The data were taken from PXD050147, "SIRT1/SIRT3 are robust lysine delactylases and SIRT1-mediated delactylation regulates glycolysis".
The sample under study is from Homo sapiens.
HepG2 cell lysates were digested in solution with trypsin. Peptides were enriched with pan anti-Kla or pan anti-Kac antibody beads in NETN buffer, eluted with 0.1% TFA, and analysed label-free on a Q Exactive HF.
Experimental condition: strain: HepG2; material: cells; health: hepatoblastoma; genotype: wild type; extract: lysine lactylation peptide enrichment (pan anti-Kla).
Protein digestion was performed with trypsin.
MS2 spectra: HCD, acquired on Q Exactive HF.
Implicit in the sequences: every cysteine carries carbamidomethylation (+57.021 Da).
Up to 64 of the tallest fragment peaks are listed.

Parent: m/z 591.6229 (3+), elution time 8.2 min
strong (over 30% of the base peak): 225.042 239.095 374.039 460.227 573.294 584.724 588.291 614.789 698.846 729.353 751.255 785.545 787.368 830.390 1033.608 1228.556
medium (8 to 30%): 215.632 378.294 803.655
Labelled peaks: 460.227 y4, 588.291 y5 +Q, 1228.556 y10, 614.789 y10(2+), 729.353 y12(2+) +TK, 830.390 y14(2+) +SD
Candidates, best first:
- LSDTKPNDNK[Lactyl]QNNGR - outside chance, 30%
- something else - favoured, 70%